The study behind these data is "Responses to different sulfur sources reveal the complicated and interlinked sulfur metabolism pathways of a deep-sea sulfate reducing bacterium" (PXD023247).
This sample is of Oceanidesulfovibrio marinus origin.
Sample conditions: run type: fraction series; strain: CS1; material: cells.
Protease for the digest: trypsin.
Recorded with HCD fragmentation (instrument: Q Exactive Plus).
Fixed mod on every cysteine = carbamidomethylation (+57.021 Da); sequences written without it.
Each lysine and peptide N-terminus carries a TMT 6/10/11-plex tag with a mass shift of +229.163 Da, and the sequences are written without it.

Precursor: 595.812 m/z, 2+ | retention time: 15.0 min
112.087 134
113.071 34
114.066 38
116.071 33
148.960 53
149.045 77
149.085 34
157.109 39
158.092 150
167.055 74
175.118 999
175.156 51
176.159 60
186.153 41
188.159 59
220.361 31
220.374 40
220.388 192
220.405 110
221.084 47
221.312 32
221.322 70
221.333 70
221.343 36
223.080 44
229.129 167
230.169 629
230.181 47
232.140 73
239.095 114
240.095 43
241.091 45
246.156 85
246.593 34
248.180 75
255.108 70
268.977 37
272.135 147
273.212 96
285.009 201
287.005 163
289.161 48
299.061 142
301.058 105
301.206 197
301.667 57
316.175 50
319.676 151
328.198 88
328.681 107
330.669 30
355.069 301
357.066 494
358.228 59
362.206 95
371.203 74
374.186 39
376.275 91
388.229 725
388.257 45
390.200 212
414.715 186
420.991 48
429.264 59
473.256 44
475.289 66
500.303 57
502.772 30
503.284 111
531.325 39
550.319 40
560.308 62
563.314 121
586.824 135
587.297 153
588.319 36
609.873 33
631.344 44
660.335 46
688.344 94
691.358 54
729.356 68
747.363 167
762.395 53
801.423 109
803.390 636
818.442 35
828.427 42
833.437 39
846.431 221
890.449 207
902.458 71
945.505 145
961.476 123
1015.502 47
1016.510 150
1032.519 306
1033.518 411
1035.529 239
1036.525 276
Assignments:
175.12 y1 +R
289.16 y2 +N
388.23 y3 +V
801.42 y8
390.20 b1 +C
503.28 b2 +I
560.31 b3 +G
631.34 b4 +A
803.39 b6 +GD
902.46 b7 +V
1016.51 b8 +N
157.11 y1-18
158.09 y1-17
272.14 y2-17
371.20 y3-17
362.21 a1
475.29 a2
587.30 parent-17(2+)
112.09 imm. R-17
230.17 cleaved tag
Possible peptides:
- CIGAGDVNR (0.99)
Mods: only the fixed ones; Explained intensity: 37%; Bond coverage: 7 of 8; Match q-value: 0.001; Measured neutral mass: 1189.609 Da; Termini: one end was not made by the enzyme